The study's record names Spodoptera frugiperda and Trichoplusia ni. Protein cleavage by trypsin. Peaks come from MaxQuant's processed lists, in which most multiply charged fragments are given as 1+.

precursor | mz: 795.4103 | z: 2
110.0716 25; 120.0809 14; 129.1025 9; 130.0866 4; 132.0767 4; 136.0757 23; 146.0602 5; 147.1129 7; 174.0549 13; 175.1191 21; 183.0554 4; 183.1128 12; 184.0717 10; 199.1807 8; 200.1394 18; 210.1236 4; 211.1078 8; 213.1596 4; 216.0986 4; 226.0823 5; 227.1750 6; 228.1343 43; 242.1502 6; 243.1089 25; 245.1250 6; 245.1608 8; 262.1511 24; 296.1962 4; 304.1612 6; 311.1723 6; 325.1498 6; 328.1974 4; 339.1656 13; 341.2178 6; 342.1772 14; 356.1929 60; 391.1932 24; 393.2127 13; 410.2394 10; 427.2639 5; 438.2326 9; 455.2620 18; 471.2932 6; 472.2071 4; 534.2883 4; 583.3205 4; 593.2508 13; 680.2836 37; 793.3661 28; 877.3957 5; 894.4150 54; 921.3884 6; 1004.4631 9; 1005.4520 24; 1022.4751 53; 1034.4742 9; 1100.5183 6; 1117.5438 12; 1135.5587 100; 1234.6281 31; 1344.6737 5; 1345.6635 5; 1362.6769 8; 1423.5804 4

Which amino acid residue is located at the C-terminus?
Residue: arginine (R).

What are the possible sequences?
* LNQVLQTLSSDESR (prob. 99%)

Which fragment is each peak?
1135.56 y(10)
356.19 b(3)
894.42 y(8)
1022.48 y(9)
228.13 b(2)
680.28 y(6)
1234.63 y(11)
793.37 y(7)
243.11 NQ internal
391.19 y(3)
1005.45 y(9)-NH3
262.15 y(2)
175.12 y(1)
455.26 b(4)
200.14 a(2)
342.18 NQV internal
339.17 b(3)-NH3
593.25 y(5)
1117.54 y(10)-H2O
1004.46 y(9)-H2O
438.23 b(4)-NH3
211.11 b(2)-NH3
1362.68 y(12)
242.15 LQ internal
341.22 QVL internal
245.13 y(2)-NH3
877.40 y(8)-NH3
1345.66 y(12)-NH3
427.26 a(4)
1344.67 y(12)-H2O
213.16 VL internal
210.12 b(2)-H2O
328.20 a(3)